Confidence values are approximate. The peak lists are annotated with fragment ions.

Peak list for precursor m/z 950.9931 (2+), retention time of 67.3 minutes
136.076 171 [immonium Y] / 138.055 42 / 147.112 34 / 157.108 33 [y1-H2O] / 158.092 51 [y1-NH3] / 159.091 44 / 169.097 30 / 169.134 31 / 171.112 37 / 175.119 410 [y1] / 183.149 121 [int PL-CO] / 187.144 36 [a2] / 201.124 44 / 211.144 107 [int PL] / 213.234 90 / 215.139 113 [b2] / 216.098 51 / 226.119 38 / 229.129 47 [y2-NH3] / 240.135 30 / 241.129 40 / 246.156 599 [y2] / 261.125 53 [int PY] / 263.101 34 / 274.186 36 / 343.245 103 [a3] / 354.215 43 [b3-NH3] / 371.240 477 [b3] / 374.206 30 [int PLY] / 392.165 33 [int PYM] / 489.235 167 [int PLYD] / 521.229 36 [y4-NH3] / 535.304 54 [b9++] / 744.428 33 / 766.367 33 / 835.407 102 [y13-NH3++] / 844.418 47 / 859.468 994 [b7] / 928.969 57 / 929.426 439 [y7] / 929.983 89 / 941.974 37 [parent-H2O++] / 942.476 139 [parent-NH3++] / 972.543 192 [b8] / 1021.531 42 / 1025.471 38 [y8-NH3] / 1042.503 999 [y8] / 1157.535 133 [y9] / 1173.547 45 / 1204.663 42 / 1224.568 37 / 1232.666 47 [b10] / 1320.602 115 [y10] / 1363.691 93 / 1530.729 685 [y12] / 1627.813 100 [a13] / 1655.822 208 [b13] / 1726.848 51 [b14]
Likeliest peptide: ITRPLYDIPYMYEAR
Est. probability: 90%
Lower-ranked matches: nothing close
PTMs: none
Theoretical neutral mass: 1899.9553 Da
Precursor mass error: +8.6 ppm
Cleavages seen: 10 of 14
Organism: Dreissena polymorpha
Observed mass: 1899.972 Da
Order not fixed by the main ion series: I1-T2, P4-L5, M11-E13

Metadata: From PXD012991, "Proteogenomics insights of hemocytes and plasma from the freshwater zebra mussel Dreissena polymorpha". Sample: Dreissena polymorpha. Protease used: trypsin. Acquired on Q Exactive.